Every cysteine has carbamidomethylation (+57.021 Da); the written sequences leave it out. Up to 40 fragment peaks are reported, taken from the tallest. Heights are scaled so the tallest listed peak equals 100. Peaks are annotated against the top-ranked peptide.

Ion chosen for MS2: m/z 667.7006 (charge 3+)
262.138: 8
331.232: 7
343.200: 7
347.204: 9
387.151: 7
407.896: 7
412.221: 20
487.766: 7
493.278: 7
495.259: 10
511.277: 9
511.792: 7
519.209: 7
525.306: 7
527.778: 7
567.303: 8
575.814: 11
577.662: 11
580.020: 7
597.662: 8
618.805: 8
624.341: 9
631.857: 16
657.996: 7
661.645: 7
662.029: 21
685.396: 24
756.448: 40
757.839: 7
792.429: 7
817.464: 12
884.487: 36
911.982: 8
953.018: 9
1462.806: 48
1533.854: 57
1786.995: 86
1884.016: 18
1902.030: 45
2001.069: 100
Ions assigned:
y3 +TAR: 347.204
y6 +PQI: 685.396
y6(2+): 343.200
y7 +A: 756.448
y8 +Q: 884.487
y9(2+) +H: 511.277
y11(2+) +IQ: 631.857
y13 +SL: 1462.806
y14 +A: 1533.854
y17 +GPV: 1786.995
y18 +D: 1902.030
y18-H2O: 1884.016
precursor-NH3(3+): 662.029
Candidate: VDGPVASLIQHQAPQITAR (99%)
Modifications: none
Elemental formula: C87H145N27O27
Calculated monoisotopic mass: 2000.0803 Da
Matched intensity: 56%
Backbone bonds with an ion: 10 of 18
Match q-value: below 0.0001
Stretches of unproven order: G3-V5, S7-L8, I9-Q10, P14-I16, T17-R19

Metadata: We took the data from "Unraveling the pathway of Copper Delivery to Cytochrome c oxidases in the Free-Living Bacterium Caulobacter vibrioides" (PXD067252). Species: Caulobacter vibrioides NA1000. Sample details: strain: NA1000; material: whole cells. Peptides were generated by digestion with trypsin. Note that the instrument was timsTOF Pro.